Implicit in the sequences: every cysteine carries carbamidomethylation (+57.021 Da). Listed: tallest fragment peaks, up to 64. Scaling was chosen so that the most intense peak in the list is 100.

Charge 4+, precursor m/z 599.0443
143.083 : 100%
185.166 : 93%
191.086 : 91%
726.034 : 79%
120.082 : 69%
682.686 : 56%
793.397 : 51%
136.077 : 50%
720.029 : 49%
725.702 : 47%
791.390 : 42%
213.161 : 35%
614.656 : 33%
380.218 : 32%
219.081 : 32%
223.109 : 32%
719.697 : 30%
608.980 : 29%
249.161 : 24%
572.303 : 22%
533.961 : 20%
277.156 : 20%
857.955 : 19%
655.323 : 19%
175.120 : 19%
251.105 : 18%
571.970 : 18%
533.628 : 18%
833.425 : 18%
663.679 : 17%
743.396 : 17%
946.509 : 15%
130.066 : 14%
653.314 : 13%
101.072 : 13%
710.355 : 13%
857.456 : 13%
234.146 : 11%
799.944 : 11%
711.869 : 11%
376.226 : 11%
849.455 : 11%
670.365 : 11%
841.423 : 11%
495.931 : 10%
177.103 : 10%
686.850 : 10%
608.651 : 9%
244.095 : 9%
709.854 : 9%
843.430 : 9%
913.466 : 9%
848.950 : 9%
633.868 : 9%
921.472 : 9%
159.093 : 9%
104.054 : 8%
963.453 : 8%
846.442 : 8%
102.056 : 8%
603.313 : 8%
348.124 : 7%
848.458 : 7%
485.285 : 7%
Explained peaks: 175.120 y(1) +R | 380.218 y(6)(2+) | 686.850 y(11)(2+) | 743.396 y(12)(2+) +L | 495.931 y(12)(3+) | 799.944 y(13)(2+) +L | 533.628 y(13)(3+) | 857.456 y(14)(2+) +D | 571.970 y(14)(3+) | 921.472 y(15)(2+) +Q | 614.656 y(15)(3+) | 663.679 y(16)(3+) +F | 682.686 y(17)(3+) +G | 725.702 y(18)(3+) +E | 219.081 b(2) +SM | 348.124 b(3) +E | 191.086 a(2) | 101.072 Q immonium | 102.056 E immonium | 104.054 M immonium | 120.082 F immonium | 533.961 y(13)(3+) isotope | 572.303 y(14)(3+) isotope | 726.034 y(18)(3+) isotope | 857.955 y(14)(2+) isotope
Call: SMEGFQDLLNMRPDQSNVRR (prob. 99%)
Modified residues: none
Molecular formula: C98H161N33O33S2
Explained intensity: 44%
Protein match: Solute carrier family 12 member 6 (SLC12A6, Q9UHW9)
Residues: 1064-1083
Organism: Homo sapiens
Observed mass: 2392.148 Da
Stretches of unproven order: S1-M2, N10-D14, Q15-R19

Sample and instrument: Species: Homo sapiens. The sample: extract: whole proteome; method: triplex SILAC (light/medium/heavy), basic reversed-phase fractionation, Q Exactive; silac mix: light DMSO, medium lenalidomide 1 uM, heavy lenalidomide 10 uM; fraction: 20. Cleaved with trypsin. The experiment used HCD for fragmentation.